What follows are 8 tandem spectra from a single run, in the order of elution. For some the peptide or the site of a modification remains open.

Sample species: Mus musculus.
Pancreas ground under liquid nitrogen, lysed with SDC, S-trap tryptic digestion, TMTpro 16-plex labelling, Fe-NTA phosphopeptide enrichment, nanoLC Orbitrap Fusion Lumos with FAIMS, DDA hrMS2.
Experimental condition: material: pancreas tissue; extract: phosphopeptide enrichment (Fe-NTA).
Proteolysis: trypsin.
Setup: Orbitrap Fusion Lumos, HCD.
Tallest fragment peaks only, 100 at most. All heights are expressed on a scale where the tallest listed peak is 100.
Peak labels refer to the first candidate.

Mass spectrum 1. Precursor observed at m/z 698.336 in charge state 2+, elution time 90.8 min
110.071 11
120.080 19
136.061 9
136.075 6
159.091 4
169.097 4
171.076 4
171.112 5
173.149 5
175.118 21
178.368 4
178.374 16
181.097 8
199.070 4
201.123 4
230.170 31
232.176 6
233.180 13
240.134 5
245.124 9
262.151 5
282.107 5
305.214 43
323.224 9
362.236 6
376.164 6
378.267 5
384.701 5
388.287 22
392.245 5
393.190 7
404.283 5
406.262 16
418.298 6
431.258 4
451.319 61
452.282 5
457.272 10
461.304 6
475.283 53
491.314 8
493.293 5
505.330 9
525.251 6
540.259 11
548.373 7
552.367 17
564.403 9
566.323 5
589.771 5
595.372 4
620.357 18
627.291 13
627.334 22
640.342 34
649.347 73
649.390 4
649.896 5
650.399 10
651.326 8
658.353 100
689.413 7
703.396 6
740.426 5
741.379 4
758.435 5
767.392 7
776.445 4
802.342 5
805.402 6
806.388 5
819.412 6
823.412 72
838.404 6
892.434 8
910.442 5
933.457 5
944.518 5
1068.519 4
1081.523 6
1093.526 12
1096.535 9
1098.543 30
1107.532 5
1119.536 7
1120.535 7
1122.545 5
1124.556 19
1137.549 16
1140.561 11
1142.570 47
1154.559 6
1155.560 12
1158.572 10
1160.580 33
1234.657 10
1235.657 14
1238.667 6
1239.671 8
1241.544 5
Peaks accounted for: y1 +R at 175.118, y2 +S at 262.151, y3 +M at 393.190, y4 +F at 540.259, y5 +S at 627.291, y7 +PV at 823.412, b1 +[+304.2071]-T at 406.262, y2-NH3 at 245.124, y3-NH3 at 376.164, y7-H2O at 805.402, y7-NH3 at 806.388, y8-H3PO4 at 892.434, b2-H3PO4 at 475.283, b5-H3PO4 at 758.435, b5-H2O at 838.404, a1 at 378.267, parent-H3PO4²⁺ at 649.347, imm F at 120.080, cleaved tag at 305.214
Call: [+304.2071]-TS[+79.9663]PVSFMSR
Probability: 98%

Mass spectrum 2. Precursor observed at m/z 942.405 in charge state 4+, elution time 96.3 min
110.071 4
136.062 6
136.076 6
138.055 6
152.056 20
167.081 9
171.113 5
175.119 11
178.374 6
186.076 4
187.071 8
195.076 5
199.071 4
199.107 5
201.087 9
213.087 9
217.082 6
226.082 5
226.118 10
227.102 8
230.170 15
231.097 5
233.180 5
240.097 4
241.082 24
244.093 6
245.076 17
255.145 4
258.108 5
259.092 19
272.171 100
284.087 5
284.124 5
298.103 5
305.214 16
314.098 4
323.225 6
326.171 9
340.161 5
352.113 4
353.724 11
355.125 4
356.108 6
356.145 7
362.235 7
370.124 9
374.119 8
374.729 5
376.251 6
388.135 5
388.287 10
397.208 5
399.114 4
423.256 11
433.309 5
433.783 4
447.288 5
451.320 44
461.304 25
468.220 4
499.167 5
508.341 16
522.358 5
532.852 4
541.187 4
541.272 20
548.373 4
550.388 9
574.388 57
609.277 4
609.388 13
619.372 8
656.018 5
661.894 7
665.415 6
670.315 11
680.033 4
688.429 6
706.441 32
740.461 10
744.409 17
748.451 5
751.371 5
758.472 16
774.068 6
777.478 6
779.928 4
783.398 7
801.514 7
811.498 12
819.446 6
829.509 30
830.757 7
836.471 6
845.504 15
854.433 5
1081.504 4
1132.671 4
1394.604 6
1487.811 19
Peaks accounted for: y1 +R at 175.119, y2 +P at 272.171, y5 +GPD at 541.272, y6 +E at 670.315, y7 +I at 783.398, b1 +[+304.2071]-G at 362.235, b2 +V at 461.304, b3 +L at 574.388, b5 +PS at 758.472, b6 +A at 829.509, y2-NH3 at 255.145, b5-H2O at 740.461, b6-H2O at 811.498, a2 at 433.309, a6 at 801.514, internal-EGP at 284.124, internal-PQN at 340.161, internal-IEGP at 397.208, internal-PQNQ at 468.220, imm Y at 136.076, cleaved tag at 305.214
Call: [+304.2071]-GVLPSAPQNQNEGS[+79.9663]QS[+79.9663]SYEDNSTEIEGPDPR
Probability: 10%
Alternative assignments: [+304.2071]-GVLPSAPQNQNEGSQSSYEDNS[+79.9663]T[+79.9663]EIEGPDPR (confidence 10%); [+304.2071]-GVLPSAPQNQNEGSQS[+79.9663]S[+79.9663]YEDNSTEIEGPDPR (confidence 10%); [+304.2071]-GVLPSAPQNQNEGS[+79.9663]QSS[+79.9663]YEDNSTEIEGPDPR (confidence 10%); none of these (confidence 60%)
Same sequence; the site is what is uncertain.

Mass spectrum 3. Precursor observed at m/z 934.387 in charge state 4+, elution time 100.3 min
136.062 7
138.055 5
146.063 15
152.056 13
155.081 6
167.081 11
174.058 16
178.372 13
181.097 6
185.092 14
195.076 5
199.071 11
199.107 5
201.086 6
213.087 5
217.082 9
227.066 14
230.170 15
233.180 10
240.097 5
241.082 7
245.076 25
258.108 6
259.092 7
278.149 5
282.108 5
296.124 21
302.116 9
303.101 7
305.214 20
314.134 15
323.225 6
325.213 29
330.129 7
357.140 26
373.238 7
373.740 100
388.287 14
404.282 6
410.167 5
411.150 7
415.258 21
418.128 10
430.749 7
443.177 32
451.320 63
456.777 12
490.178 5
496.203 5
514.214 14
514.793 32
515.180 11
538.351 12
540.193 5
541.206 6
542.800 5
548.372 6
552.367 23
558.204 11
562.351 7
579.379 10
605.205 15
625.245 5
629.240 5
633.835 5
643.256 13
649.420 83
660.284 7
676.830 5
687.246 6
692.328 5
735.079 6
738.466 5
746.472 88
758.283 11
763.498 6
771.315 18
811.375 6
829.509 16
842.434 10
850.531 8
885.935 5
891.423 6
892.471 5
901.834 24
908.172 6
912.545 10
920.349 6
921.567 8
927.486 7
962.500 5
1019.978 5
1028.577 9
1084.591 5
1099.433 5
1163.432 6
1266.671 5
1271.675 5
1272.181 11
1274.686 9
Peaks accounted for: y1 +K[+304.2071] at 451.320, y2 +T at 552.367, y3 +P at 649.420, y3²⁺ at 325.213, y4 +P at 746.472, y4²⁺ at 373.740, y5 +T[+79.9663] at 927.486, b1 +[+42.0106]-M at 174.058, b2 +E at 303.101, b3 +D at 418.128, b4 +P at 515.180, y5-H3PO4 at 829.509, y5-H3PO4²⁺ at 415.258, a1 at 146.063, internal-EAG-H2O at 240.097, internal-EAG at 258.108, internal-PSE-H2O at 296.124, internal-PGM[+15.9949] at 302.116, internal-PSE at 314.134, internal-EEA at 330.129, internal-PSGD at 357.140, internal-PSEE at 443.177, internal-PGM[+15.9949]GM at 490.178, internal-PSEEA at 514.214, internal-PGM[+15.9949]GMD at 605.205, internal-PSEEAE at 643.256, cleaved tag at 305.214
Call: [+42.0106]-MEDPSEEAEQPSGDPGM[+15.9949]GMDSVEAGDTT[+79.9663]PPTK[+304.2071]
Probability: 45%
Alternative assignments: [+42.0106]-MEDPSEEAEQPSGDPGMGM[+15.9949]DSVEAGDTT[+79.9663]PPTK[+304.2071] (confidence 45%)
Same sequence; the site is what is uncertain.

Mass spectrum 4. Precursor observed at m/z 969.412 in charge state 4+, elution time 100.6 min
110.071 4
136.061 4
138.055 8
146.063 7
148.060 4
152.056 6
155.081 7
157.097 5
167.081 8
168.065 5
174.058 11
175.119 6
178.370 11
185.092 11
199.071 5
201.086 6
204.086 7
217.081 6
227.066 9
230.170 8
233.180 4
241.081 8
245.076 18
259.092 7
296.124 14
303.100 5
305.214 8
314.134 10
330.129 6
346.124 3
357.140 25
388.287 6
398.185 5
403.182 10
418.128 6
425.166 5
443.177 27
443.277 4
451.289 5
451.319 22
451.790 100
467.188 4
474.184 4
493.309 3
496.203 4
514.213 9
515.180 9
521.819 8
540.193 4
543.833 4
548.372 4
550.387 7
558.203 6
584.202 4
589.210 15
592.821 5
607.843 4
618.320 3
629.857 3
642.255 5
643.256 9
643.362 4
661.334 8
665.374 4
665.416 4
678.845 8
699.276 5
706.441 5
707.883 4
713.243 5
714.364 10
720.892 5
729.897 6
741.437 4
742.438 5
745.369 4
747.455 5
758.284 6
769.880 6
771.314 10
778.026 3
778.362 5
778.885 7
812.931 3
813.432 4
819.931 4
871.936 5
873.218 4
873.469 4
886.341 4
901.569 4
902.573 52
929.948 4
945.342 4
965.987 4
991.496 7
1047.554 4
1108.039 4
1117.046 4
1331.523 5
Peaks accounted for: y1 +R at 175.119, y5 at 902.573, y5²⁺ at 451.790, y7²⁺ +TT[+79.9663] at 592.821, y9²⁺ +GD at 678.845, y10²⁺ +A at 714.364, y11²⁺ +E at 778.885, y13²⁺ +SV at 871.936, b1 +[+42.0106]-M at 174.058, b2 +E at 303.100, b3 +D at 418.128, b4 +P at 515.180, y5-NH3²⁺ at 443.277, y6-H3PO4²⁺ at 493.309, y7-H3PO4²⁺ at 543.833, y9-H3PO4²⁺ at 629.857, y10-H3PO4²⁺ at 665.374, y11-H3PO4²⁺ at 729.897, y11-H2O²⁺ at 769.880, y19-H3PO4²⁺ at 1117.046, b5-H2O at 584.202, b6-H2O at 713.243, a1 at 146.063, internal-PSE-H2O at 296.124, internal-PSE at 314.134, internal-EEA at 330.129, internal-SEE at 346.124, internal-PSGD at 357.140, internal-PSEE at 443.177, internal-PGMGM at 474.184, internal-PSEEA at 514.213, internal-PGMGMD at 589.210, internal-PSEEAE at 643.256, cleaved tag at 305.214
Call: [+42.0106]-MEDPSEEAEQPSGDPGMGMDSVEAGDTT[+79.9663]PPTK[+304.2071]R
Probability: 85%
Alternative assignments: [+42.0106]-MEDPSEEAEQPSGDPGMGMDSVEAGDT[+79.9663]TPPTK[+304.2071]R (confidence 5%)
Same sequence; the site is what is uncertain.

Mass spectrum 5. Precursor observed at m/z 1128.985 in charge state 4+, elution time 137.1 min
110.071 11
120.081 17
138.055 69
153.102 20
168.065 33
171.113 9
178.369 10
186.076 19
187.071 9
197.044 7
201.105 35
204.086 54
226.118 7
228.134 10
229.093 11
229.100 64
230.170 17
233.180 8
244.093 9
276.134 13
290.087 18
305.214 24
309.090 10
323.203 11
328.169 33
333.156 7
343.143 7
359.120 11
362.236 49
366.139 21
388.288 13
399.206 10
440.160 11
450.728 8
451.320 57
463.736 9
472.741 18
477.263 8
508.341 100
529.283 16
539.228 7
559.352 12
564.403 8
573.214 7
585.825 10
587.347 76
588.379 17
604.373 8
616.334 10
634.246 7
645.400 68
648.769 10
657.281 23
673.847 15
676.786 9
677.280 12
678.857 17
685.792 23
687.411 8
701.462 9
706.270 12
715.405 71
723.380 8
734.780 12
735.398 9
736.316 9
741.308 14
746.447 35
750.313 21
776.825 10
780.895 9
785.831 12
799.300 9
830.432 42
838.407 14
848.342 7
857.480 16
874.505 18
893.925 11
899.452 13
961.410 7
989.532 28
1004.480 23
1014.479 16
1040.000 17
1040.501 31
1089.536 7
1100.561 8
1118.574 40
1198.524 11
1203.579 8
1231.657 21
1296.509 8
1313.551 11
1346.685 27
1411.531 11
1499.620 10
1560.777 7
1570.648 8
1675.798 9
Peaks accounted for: y1 +K[+304.2071] at 451.320, y2 +G at 508.341, y3 +H at 645.400, y3²⁺ at 323.203, y4 +T at 746.447, y5 +Q at 874.505, y6 +D at 989.532, y7 +E at 1118.574, y8 +I at 1231.657, y8²⁺ at 616.334, y9 +D at 1346.685, y9²⁺ at 673.847, y10²⁺ +V at 723.380, y11 +D at 1560.777, y11²⁺ at 780.895, y12 +D at 1675.798, y12²⁺ at 838.407, y15²⁺ +GFQ at 1004.480, y16²⁺ +A at 1040.000, y17²⁺ +V at 1089.536, y19²⁺ +PM at 1203.579, b1 +[+304.2071]-G at 362.236, b3 +PQ at 587.347, b4 +Q at 715.405, b5 +D at 830.432, y5-NH3 at 857.480, y7-H2O at 1100.561, y13-NH3²⁺ at 893.925, b6-H3PO4 at 899.452, b7-H3PO4 at 1014.479, b9-H3PO4 at 1296.509, b10-H3PO4 at 1411.531, a3 at 559.352, a4 at 687.411, internal-LG at 171.113, internal-GE at 187.071, internal-PM-CO at 201.105, internal-PQ at 226.118, internal-LGG at 228.134, internal-GGN at 229.093, internal-PM at 229.100, internal-QD at 244.093, internal-FQ at 276.134, internal-PMV at 328.169, internal-GFQ at 333.156, internal-NPM at 343.143, internal-QDD at 359.120, internal-PMVA at 399.206, imm H at 110.071, imm F at 120.081, cleaved tag at 305.214, y16²⁺ isotope at 1040.501
Call: [+304.2071]-GPQQDS[+79.9663]DS[+79.9663]DDGEALGGNPMVAGFQDDVDIEDQTHGK[+304.2071]
Probability: 99%

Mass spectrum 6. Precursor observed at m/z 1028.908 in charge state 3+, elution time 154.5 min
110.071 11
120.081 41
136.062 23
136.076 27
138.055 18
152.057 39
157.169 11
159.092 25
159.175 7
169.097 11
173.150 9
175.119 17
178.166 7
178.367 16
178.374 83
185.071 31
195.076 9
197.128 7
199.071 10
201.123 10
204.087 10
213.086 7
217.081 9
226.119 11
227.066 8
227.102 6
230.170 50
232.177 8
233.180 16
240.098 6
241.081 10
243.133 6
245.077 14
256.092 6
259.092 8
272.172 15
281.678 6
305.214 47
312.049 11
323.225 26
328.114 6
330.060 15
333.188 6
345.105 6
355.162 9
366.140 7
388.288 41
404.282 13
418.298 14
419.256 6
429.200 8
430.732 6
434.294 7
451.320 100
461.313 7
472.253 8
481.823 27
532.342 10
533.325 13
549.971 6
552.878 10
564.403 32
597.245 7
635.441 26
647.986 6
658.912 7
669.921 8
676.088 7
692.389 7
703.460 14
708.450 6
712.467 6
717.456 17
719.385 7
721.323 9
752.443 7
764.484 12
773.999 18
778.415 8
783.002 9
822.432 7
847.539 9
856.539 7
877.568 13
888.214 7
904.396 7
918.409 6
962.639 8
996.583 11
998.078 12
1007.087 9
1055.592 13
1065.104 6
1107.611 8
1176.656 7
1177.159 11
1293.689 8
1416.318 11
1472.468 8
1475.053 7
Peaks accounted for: y1 +K[+304.2071] at 451.320, y2 +L at 564.403, y3 +A at 635.441, y4 +E at 764.484, y5 +L at 877.568, y9 at 1293.689, b1 +[+304.2071]-R at 461.313, y1-NH3 at 434.294, b3-H3PO4 at 962.639, b3-H3PO4²⁺ at 481.823, b8-H3PO4²⁺ at 717.456, b9-H3PO4²⁺ at 773.999, b10-H3PO4²⁺ at 847.539, b13-H3PO4²⁺ at 998.078, b14-H3PO4²⁺ at 1055.592, b16-H3PO4²⁺ at 1176.656, internal-DLEA at 429.200, imm F at 120.081, cleaved tag at 305.214, b16-H3PO4²⁺ isotope at 1177.159
Call: [+304.2071]-RK[+304.2071]S[+79.9663]GITSLLFGEDDLEALK[+304.2071]
Probability: 85%
Alternative assignments: [+304.2071]-RK[+304.2071]SGITS[+79.9663]LLFGEDDLEALK[+304.2071] (confidence 10%)
Same sequence; the site is what is uncertain.

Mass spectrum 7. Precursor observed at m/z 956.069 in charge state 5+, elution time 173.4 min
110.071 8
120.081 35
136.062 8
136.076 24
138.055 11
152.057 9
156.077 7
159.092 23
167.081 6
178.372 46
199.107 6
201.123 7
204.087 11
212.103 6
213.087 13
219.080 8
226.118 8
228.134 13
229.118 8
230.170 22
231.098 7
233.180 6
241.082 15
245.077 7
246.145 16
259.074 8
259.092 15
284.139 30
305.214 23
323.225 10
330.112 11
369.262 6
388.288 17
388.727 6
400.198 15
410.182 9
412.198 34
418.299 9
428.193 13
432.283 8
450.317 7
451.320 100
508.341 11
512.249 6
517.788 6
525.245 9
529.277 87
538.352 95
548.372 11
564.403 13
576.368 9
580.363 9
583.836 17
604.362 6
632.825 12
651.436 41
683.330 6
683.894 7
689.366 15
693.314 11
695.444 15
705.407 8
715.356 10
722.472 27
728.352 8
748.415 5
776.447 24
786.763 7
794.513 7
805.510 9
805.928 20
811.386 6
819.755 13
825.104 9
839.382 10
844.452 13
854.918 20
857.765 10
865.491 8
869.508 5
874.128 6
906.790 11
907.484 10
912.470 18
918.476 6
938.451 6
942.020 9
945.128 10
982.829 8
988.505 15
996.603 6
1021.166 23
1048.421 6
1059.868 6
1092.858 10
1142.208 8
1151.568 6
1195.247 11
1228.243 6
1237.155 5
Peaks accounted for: y1 +K[+304.2071] at 451.320, y2 +S at 538.352, y3 +L at 651.436, y4 +A at 722.472, y5 +M[+15.9949] at 869.508, y18³⁺ at 918.476, b1²⁺ +[+304.2071]-K[+304.2071] at 369.262, b6²⁺ at 632.825, b7²⁺ +I at 689.366, b10²⁺ +SED at 854.918, b14³⁺ at 857.765, b15³⁺ +F at 906.790, b16³⁺ +D at 945.128, b17³⁺ +L at 982.829, b18³⁺ +D at 1021.166, y5-CH4SO at 805.510, b3-H3PO4²⁺ at 432.283, b6-H3PO4²⁺ at 583.836, b8-H3PO4²⁺ at 683.894, b9-H3PO4²⁺ at 748.415, b10-H3PO4²⁺ at 805.928, b14-H3PO4²⁺ at 1237.155, imm F at 120.081, imm W at 159.092, cleaved tag at 305.214
Call: [+304.2071]-K[+304.2071]GS[+79.9663]STDISEDWEK[+304.2071]DFDLDMTEEEVQM[+15.9949]ALSK[+304.2071]
Probability: 80%
Alternative assignments: [+304.2071]-K[+304.2071]GSS[+79.9663]TDISEDWEK[+304.2071]DFDLDMTEEEVQM[+15.9949]ALSK[+304.2071] (confidence 10%); [+304.2071]-K[+304.2071]GSST[+79.9663]DISEDWEK[+304.2071]DFDLDMTEEEVQM[+15.9949]ALSK[+304.2071] (confidence 5%)
Same sequence; the site is what is uncertain.

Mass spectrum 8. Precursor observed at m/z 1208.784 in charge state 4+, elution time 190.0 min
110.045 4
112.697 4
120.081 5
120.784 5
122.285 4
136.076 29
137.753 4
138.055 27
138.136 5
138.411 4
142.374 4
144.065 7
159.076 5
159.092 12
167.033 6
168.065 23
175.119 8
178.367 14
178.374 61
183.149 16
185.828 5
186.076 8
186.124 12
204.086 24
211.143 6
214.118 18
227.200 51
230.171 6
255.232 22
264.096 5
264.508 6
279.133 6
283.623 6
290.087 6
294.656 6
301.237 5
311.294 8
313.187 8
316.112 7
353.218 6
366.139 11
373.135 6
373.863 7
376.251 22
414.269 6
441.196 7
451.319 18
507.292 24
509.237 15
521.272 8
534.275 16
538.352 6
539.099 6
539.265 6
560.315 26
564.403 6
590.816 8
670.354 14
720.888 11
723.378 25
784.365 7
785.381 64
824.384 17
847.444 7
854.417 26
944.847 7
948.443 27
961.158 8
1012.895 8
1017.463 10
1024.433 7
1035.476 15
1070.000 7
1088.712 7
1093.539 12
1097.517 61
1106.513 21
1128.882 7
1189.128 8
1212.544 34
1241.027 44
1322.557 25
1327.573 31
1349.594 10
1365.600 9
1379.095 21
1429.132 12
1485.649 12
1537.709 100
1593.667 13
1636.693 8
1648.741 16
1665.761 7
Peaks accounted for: y1 +R at 175.119, y5 at 560.315, y6 +Y at 723.378, y7 +M at 854.417, y9 +GW at 1097.517, y10 +D at 1212.544, y11 +D at 1327.573, y13 +PI at 1537.709, y14 +Q at 1665.761, b1 +[+304.2071]-A at 376.251, b2 +M at 507.292, b3 +Y at 670.354, b4 +D at 785.381, b5 +Y at 948.443, b6 +S at 1035.476, b7 +A at 1106.513, b9 +QD at 1349.594, b11 +ED at 1593.667, y14-NH3 at 1648.741, y14-H2O²⁺ at 824.384, b6-H2O at 1017.463, b19-H3PO4²⁺ at 1241.027, b20-H3PO4²⁺ at 1322.557, b21-H3PO4²⁺ at 1379.095, b23-H3PO4²⁺ at 1485.649, internal-SA at 159.076, internal-PI-CO at 183.149, internal-VN-CO at 186.124, internal-PI at 211.143, internal-VN at 214.118, internal-VNV at 313.187, internal-QDE at 373.135, internal-PIDD at 441.196, imm F at 120.081, imm Y at 136.076, imm W at 159.092
Call: [+304.2071]-AMYDYSAQDEDEVS[+79.9663]FRDGDYIVNVQPIDDGWMYGTVQR
Probability: 99%